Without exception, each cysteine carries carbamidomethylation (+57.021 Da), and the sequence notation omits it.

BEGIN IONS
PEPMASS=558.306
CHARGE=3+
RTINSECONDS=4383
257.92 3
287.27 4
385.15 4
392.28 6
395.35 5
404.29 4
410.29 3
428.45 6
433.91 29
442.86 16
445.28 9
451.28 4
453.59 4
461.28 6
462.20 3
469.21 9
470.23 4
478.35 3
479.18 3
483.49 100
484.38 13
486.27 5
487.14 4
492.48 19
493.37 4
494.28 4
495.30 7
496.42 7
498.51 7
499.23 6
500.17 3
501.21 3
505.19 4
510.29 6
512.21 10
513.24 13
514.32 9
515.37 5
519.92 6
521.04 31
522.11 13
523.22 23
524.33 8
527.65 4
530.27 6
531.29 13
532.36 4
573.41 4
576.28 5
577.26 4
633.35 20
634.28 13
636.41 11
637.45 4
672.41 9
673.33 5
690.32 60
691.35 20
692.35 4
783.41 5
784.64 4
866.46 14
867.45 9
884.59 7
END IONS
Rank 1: (+26.02)-LGVNILFTVGGDGTQR
Conf.: probable, 85%
PTMs: an acetaldehyde adduct on the N-terminus
Calculated mass: 1671.8944 Da
Explained intensity: 62%
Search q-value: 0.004
Stretches of unproven order: L1-N4, T14-R16
What each peak is:
483.49 → b9-H2O^2
690.32 → y7
521.04 → b10^2
433.91 → b8-H2O^2
523.22 → b5
691.35 → y7 iso1
633.35 → y6
492.48 → b9^2
442.86 → b8^2
866.46 → b8-H2O
636.41 → b6
867.45 → b8-H2O iso1
672.41 → y7-H2O
524.33 → b5 iso1
884.59 → b8
461.28 → y4
576.28 → y5
783.41 → b7
395.35 → y8^2
404.29 → y3
637.45 → b6 iso1
410.29 → b4

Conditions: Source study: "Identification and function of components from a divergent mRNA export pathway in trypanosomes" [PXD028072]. This sample is of Trypanosoma cruzi Dm28c origin. Recorded for this sample: strain: Dm28c; genotype: wild type. Proteolysis was carried out with trypsin. Acquisition instrument: LTQ Orbitrap XL ETD. Fragment tolerance: 0.5 m/z.